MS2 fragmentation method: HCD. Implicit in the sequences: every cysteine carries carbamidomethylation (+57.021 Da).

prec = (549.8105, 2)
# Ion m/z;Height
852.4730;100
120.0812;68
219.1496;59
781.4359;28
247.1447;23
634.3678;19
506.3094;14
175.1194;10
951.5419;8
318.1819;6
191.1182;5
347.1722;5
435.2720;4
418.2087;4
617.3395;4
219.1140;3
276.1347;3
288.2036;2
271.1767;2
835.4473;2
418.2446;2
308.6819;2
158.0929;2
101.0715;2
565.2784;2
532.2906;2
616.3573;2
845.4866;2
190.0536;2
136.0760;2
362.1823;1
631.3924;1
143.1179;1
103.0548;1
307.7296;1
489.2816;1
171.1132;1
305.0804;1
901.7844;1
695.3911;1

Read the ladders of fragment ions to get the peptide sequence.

With m/z 549.8105 and charge 2+, the precursor has a neutral mass of 1097.606 Da.

The y ions, taken from the C-terminus, build up from water plus a proton (19.018):
y1 175.1194: +156.1016 = R
y2 288.2036: +113.0842 = L/I
y3 435.2720: +147.0684 = F
y4 506.3094: +71.0374 = A
y5 634.3678: +128.0584 = Q
y6 781.4359: +147.0681 = F
y7 852.4730: +71.0371 = A
y8 951.5419: +99.0689 = V
How far from the last y ion to MH+? 147.07 = F

b-ion series, N-terminus onward, starting at 1.007 (a proton):
b2 247.1447: +246.1374 = perhaps F + V (order unknown)
b3 318.1819: +71.0372 = A

Peptide match FVAFQAFLR; calc. mass 1097.602 Da. Note that the steps do not separate L from I.

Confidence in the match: almost certain
Assignments:
ion	m/z
y7	852.4730
immonium F	120.0812
a2	219.1496
y6	781.4359
b2	247.1447
y5	634.3678
y4	506.3094
y1	175.1194
y8	951.5419
b3	318.1819
AF-28 internal	191.1182
AFQ internal	347.1722
y3	435.2720
AFQA internal	418.2087
y5-17	617.3395
AF internal	219.1140
FQ internal	276.1347
y2	288.2036
y2-17	271.1767
y7-17	835.4473
y3-17	418.2446
y1-17	158.0929
immonium Q	101.0715
VA-28 internal	143.1179
y4-17	489.2816
VA internal	171.1132